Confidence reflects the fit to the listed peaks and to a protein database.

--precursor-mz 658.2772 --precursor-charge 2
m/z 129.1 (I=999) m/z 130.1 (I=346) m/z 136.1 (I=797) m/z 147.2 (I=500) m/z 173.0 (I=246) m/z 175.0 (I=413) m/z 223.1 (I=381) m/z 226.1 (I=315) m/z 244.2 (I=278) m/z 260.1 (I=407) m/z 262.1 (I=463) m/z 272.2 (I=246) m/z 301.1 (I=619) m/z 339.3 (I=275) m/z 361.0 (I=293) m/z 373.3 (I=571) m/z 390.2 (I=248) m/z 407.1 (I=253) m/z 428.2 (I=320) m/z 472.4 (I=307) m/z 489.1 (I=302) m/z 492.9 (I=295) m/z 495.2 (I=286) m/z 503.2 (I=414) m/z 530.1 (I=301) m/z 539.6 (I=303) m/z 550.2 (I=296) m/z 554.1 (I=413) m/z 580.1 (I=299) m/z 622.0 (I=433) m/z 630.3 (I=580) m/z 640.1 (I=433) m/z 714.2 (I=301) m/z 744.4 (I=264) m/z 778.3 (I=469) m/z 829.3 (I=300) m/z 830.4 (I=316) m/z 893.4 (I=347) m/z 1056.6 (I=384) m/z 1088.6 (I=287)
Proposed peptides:
#1 DGSYDM[Oxidation]QIQDK - 99%
Error: +0.0 ppm
Intensity explained: 36%
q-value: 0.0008
Neutral mass: 1314.540 Da
Order taken from the database: D1-G2, M6-Q7
Peak annotations:
m/z 147.2: y1
m/z 262.1: y2
m/z 390.2: y3
m/z 503.2: y4
m/z 778.3: y6
m/z 893.4: y7
m/z 1056.6: y8
m/z 173.0: b2
m/z 260.1: b3
m/z 129.1: y1-H2O
m/z 244.2: y2-H2O
m/z 136.1: immonium Y

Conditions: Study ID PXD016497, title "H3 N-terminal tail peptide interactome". Taxonomy: Xenopus laevis. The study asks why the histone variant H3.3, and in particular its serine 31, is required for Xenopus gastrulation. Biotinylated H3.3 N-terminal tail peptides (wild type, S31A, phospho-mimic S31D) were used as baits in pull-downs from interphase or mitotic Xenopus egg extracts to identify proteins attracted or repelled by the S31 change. Protein cleavage by trypsin. Which instrument and fragmentation? Orbitrap Fusion and HCD. The fragment scans are low resolution (about ±0.5 m/z).